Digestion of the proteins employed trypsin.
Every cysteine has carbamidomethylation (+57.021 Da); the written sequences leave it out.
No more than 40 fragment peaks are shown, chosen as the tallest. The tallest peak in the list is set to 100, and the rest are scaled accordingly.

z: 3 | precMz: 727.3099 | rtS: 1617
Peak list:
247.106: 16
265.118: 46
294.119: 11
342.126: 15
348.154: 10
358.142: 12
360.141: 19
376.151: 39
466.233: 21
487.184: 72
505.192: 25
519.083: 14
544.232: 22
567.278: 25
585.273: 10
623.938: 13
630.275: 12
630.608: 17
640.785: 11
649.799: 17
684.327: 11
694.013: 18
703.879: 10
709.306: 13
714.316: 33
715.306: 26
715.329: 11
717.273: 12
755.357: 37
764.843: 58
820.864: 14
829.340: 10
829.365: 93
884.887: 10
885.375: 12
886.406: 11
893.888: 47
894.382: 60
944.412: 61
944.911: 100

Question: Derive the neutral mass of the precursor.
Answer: The m/z less the proton mass (1.00728), all multiplied by 3, is 2178.908 Da.

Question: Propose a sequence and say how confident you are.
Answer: EYTEETEEREESTTGFDK (prob. 99%)

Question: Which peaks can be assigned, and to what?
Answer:
ion	m/z
y4	466.233
y5	567.278
y7	755.357
y10++	585.273
y11++	649.799
y12++	714.316
y13++	764.843
y14++	829.365
y15++	893.888
y16++	944.412
y15-H2O++	884.887
y15-NH3++	885.375
b3-H2O	376.151
b4-H2O	505.192
a2	265.118
internal-TEE	360.141
y15++ M+1	894.382
y16++ M+1	944.911